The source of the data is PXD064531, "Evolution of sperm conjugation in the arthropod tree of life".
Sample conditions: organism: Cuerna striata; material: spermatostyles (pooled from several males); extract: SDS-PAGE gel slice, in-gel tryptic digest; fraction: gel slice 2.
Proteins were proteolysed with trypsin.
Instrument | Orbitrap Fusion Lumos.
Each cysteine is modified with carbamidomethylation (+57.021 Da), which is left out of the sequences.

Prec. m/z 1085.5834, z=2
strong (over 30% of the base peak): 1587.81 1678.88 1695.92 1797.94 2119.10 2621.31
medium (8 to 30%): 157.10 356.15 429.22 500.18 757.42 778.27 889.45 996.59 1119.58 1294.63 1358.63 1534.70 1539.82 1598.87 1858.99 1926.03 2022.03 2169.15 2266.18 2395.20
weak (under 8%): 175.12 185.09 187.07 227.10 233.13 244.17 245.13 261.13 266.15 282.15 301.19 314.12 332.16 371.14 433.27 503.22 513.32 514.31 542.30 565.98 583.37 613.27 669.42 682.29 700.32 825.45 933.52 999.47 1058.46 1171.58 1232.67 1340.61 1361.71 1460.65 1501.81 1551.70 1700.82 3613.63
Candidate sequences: no reliable match
Measured neutral mass: 2169.152 Da